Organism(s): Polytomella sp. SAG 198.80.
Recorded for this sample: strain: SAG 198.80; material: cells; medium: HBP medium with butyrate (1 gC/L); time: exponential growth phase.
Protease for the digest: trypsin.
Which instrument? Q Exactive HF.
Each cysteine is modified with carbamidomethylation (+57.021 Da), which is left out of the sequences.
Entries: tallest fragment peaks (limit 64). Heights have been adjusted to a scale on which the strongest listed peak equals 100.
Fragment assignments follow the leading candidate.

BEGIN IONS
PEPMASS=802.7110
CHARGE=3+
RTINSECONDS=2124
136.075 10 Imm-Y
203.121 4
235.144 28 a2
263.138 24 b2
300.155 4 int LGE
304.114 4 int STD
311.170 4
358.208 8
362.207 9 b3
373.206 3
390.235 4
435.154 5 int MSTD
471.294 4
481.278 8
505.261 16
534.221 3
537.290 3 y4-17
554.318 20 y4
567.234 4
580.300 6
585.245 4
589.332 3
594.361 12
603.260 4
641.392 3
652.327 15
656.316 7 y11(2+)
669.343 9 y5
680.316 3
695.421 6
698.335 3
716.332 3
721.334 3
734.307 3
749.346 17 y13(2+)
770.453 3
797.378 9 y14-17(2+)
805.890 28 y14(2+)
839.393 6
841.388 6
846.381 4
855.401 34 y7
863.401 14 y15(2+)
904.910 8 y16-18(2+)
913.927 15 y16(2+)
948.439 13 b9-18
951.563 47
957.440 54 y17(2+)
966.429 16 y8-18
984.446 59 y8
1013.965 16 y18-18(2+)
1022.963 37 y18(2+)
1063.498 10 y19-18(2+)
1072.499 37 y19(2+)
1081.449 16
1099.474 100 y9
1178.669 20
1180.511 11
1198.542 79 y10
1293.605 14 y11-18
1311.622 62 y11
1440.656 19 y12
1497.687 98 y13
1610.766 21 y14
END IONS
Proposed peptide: YVVMSTDLGELVDEGEDNRHK
Chance of being right: 99%
Mods: none | Elemental formula: C101H160N28O38S | Monoisotopic mass: 2405.1169 Da | Precursor mass error: -2.4 ppm | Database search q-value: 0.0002 | Protein match: UspA domain-containing protein (PPAR00522_LOCUS14004, A0A7S0VC41) | Measured neutral mass: 2405.111 Da